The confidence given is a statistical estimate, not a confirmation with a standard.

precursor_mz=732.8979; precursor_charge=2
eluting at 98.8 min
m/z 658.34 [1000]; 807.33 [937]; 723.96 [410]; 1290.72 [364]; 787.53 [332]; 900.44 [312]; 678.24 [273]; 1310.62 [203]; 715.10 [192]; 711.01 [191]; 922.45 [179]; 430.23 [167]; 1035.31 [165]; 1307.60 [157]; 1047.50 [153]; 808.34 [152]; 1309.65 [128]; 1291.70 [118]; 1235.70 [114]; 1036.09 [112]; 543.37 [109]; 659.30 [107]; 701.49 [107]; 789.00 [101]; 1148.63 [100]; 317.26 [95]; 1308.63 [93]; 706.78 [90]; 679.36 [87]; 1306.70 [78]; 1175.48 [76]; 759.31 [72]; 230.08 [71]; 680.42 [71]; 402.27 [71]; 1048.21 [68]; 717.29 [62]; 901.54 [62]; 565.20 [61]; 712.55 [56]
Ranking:
1. [+229.1629]-SIIDELFQDR	99%
Modified residues: a TMT 6/10/11-plex tag on the N-terminus
Formula: C62[13C]4H106N15[15N]O21
Calculated mass: 1463.7823 Da
Mass error: -0.7 ppm
Explained intensity: 74%
Cleavages seen: 9 of 9
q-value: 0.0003
Protein: Clusterin (CLU, P10909)
Protein positions: 185-194
Species: Homo sapiens
Neutral mass: 1463.781 Da
Termini: one end was not made by the enzyme
Order taken from the database: none
Explained peaks: 317.26 [b1], 402.27 [a2], 430.23 [b2], 543.37 [b3], 565.20 [y4], 658.34 [b4], 659.30 [b4 isotope], 678.24 [y5], 679.36 [y5 isotope], 723.96 [prec-H2O++], 759.31 [a5], 787.53 [b5], 807.33 [y6], 808.34 [y6 isotope], 900.44 [b6], 901.54 [b6 isotope], 922.45 [y7], 1035.31 [y8], 1047.50 [b7], 1148.63 [y9], 1175.48 [b8], 1290.72 [b9], 1291.70 [b9 isotope]

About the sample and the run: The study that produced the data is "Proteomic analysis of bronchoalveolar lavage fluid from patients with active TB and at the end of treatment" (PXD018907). The sample is from Homo sapiens. Sample details: material: bronchoalveolar lavage fluid supernatant; mixed groups: active TB pretreatment and end of treatment in one TMT set; extract: albumin and IgG depleted, C18 StageTip fractionated peptides; fraction: fraction 4. The proteins were cleaved with trypsin. The peptide ions were fragmented by CID; the mass spectrometer was Orbitrap Fusion Lumos. Fragment masses are of low resolution, good to about 0.5 m/z.